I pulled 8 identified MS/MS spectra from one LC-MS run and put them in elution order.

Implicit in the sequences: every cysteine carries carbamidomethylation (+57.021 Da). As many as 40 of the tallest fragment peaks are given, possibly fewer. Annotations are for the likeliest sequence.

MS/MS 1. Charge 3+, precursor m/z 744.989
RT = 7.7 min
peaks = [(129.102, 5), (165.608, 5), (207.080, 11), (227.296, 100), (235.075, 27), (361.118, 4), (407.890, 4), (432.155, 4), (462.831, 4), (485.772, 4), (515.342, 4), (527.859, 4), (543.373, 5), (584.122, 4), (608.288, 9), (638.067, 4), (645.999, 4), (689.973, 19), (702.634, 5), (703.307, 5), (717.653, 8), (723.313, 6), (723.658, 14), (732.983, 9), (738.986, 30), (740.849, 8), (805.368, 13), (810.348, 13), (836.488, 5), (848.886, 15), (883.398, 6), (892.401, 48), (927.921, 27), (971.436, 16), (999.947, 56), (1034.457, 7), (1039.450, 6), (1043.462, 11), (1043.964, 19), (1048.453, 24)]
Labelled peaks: y6 608.29 | y7 +D 723.31 | y8 +S 810.35 | y14(2+) 740.85 | y15(2+) +E 805.37 | y16(2+) +S 848.89 | y17(2+) +S 892.40 | y18(2+) +A 927.92 | y19(2+) +S 971.44 | y20(2+) +G 999.95 | y21(2+) +S 1043.46 | b2 +M[+15.9949]S 235.08 | y1-H2O 129.10 | y17-H2O(2+) 883.40 | y21-H2O(2+) 1034.46 | b4-H2O 361.12 | b5-H2O 432.16 | b14-H2O(2+) 703.31 | a2 207.08 | precursor-CH4SO(3+) 723.66 | precursor-H2O(3+) 738.99 | y21(2+) isotope 1043.96
Candidate: M[+15.9949]SGSASSENREGTLSDSTGSEK 99%
Calculated monoisotopic mass: 2231.9448 Da
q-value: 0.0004

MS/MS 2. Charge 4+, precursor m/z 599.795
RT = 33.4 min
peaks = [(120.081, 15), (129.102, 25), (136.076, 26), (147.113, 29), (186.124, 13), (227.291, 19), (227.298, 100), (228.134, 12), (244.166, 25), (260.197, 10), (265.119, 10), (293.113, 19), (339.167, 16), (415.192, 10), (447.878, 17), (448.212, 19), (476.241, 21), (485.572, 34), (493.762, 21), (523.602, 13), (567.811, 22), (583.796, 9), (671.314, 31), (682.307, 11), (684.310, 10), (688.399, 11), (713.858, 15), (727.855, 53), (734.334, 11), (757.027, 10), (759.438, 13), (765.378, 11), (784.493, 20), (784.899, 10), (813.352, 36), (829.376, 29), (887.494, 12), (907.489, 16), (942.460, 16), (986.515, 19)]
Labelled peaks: y1 +K 147.11 | y6 682.31 | y7 +F 829.38 | y7(2+) 415.19 | y8 +I 942.46 | b12(2+) 671.31 | b12(3+) 447.88 | b13(2+) +L 727.86 | b13(3+) 485.57 | y1-H2O 129.10 | y7-CH4SO 765.38 | precursor-CH4SO(4+) 583.80 | imm. F 120.08 | b12(3+) isotope 448.21
Candidate: KEEGEAFAREHGLIFM[+15.9949]ETSAK 90%
Calculated monoisotopic mass: 2395.1478 Da
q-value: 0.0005

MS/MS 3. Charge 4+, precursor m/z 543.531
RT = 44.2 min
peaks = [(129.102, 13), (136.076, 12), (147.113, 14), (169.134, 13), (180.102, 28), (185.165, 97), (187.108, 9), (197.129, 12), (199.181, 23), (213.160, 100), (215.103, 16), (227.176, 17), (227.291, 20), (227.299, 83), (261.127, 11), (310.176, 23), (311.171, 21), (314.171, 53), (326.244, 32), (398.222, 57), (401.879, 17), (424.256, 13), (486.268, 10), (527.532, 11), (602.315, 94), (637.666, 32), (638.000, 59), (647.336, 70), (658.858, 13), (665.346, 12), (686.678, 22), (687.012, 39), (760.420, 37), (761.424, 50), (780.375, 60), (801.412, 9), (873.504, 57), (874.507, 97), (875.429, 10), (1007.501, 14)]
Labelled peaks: y1 +K 147.11 | y2 +Y 310.18 | y6(2+) 398.22 | y16(3+) 637.67 | y17(3+) +M[+15.9949] 686.68 | b2 +IM[+15.9949] 261.13 | y1-H2O 129.10 | b2-CH4SO 197.13 | precursor-CH4SO(4+) 527.53 | imm. Y 136.08 | y16(3+) isotope 638.00 | y17(3+) isotope 687.01
Candidate: IM[+15.9949]VSRSETDLLDIRSEYK 90%
Calculated monoisotopic mass: 2170.0940 Da
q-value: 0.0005
Apparently also in the isolation window: LVLLGESAVGK/2 at m/z 543.33, with b2 213.16 | b3 326.24 | y7 647.34 | y8 760.42 | y9 873.50

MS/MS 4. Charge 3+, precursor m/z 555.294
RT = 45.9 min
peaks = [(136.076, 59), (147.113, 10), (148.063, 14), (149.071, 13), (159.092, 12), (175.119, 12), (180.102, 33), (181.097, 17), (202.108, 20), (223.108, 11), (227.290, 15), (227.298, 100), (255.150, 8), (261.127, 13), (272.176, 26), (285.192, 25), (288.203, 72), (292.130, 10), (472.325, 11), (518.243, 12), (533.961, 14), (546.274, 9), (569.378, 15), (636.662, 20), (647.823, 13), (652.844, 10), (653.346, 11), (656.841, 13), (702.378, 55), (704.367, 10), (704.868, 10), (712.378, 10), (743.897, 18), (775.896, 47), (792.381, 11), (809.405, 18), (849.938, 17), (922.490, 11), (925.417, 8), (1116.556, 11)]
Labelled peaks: y1 +R 175.12 | y2 +I 288.20 | y11(2+) 652.84 | y12(2+) +V 702.38 | y13(2+) +M[+15.9949] 775.90 | b2 +IM[+15.9949] 261.13 | b9(2+) 518.24 | y13-CH4SO(2+) 743.90 | precursor-CH4SO(3+) 533.96 | y11(2+) isotope 653.35
Candidate: IM[+15.9949]VSRSETDLLDIR 90%
Calculated monoisotopic mass: 1662.8611 Da
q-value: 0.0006

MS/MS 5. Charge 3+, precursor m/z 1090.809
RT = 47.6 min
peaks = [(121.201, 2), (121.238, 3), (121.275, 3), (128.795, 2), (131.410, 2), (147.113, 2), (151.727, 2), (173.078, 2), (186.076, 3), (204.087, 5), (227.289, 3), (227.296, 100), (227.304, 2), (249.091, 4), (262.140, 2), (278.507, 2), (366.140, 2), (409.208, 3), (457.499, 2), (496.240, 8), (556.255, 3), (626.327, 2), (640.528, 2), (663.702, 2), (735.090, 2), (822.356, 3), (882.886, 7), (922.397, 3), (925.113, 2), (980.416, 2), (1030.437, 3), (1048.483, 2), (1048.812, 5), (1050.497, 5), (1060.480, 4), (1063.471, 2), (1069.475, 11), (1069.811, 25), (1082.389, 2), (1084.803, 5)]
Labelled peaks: y1 +K 147.11 | y2 +D 262.14 | y3 +F 409.21 | y4 +S 496.24 | y16(2+) 882.89 | y19(2+) +NQI 1060.48 | b2 +M[+15.9949]T 249.09 | b5 +VAH 556.26 | b13(2+) 822.36 | b15(2+) +EA 922.40 | b17(2+) +DT 1030.44 | precursor-CH4SO(3+) 1069.48 | precursor-H2O(3+) 1084.80 | precursor-CH4SO(3+) isotope 1069.81
Candidate: M[+15.9949]TVAHM[+15.9949]WFDNQIHEADTTENQSGVSFDK 90%
Calculated monoisotopic mass: 3269.4030 Da
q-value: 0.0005

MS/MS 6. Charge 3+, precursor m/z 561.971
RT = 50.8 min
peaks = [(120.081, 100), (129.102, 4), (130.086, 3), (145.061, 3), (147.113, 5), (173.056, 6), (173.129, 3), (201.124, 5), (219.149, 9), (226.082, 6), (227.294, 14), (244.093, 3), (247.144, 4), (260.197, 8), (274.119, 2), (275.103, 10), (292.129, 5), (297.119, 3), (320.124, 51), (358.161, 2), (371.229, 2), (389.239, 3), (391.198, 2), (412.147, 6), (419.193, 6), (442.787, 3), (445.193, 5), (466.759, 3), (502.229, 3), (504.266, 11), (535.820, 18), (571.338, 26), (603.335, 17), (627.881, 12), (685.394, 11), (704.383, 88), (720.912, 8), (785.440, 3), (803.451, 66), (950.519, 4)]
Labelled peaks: y1 +K 147.11 | y8(2+) 442.79 | y10(2+) +GE 535.82 | y11(2+) +A 571.34 | y12(2+) +L 627.88 | y13(2+) +D 685.39 | y14(2+) +A 720.91 | b2 +EN 244.09 | y1-H2O 129.10 | y1-NH3 130.09 | y2-NH3 201.12 | b2-H2O 226.08 | b3-H2O 297.12 | b4-H2O 412.15
Candidate: ENADLAGELRVLGQAK 90%
Calculated monoisotopic mass: 1682.8951 Da
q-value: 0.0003

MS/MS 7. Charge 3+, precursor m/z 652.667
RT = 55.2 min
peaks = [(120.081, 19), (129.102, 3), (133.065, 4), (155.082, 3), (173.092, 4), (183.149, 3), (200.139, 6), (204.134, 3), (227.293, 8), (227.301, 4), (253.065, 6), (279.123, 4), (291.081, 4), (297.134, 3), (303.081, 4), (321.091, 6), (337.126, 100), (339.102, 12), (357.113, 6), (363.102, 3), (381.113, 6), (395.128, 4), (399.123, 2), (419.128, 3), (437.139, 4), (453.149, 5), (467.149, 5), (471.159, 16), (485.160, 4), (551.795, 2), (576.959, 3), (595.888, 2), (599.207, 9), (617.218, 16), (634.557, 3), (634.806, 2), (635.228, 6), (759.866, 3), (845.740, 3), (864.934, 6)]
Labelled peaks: y2 +GK 204.13 | y10(2+) 634.81 | y12(2+) +YS 759.87 | y14(2+) +PI 864.93 | y14(3+) 576.96 | y1-H2O 129.10 | a2 200.14
Candidate: NLPIYSENIIEM[+15.9949]YRGK 90%
Calculated monoisotopic mass: 1954.9822 Da
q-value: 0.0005

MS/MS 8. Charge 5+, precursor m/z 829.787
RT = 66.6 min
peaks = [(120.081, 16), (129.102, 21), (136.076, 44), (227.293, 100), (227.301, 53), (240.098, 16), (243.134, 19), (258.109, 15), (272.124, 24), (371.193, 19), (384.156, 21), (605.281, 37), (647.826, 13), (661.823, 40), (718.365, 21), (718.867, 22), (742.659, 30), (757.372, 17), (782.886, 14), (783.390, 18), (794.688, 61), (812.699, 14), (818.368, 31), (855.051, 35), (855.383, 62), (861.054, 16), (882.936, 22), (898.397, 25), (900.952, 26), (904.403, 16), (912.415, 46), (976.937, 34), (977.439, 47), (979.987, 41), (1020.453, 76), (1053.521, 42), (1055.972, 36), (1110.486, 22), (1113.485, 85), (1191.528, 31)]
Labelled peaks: y16(2+) 912.42 | y17(2+) +E 976.94 | y18(2+) +S 1020.45 | y19(2+) +A 1055.97 | y20(2+) +D 1113.49 | y20(3+) 742.66 | y22(2+) +GV 1191.53 | y22(3+) 794.69 | y23(3+) +A 818.37 | y24(3+) +Q 861.05 | b10 1110.49 | b11(2+) +V 605.28 | b12(2+) +L 661.82 | b13(2+) +L 718.37 | b14(2+) +E 782.89 | y1-H2O 129.10 | internal EQ-H2O 240.10 | internal LE 243.13 | internal EQ 258.11 | internal GVD 272.12 | internal LEQ 371.19 | imm. F 120.08 | b13(2+) isotope 718.87 | b14(2+) isotope 783.39 | y17(2+) isotope 977.44
Candidate: FLNEHPGGEEVLLEQAGVDASESFEDVGHSSDAREM[+15.9949]LK 90%
Calculated monoisotopic mass: 4143.8967 Da
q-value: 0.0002

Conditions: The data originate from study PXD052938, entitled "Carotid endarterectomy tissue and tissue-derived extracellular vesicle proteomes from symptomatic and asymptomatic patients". Organism: Homo sapiens. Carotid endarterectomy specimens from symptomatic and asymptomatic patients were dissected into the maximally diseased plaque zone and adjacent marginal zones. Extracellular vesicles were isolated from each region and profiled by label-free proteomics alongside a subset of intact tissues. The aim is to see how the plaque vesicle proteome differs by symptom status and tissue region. The proteins underwent trypsin digestion. Fragmentation was carried out by HCD, with Orbitrap Exploris 480 as the instrument.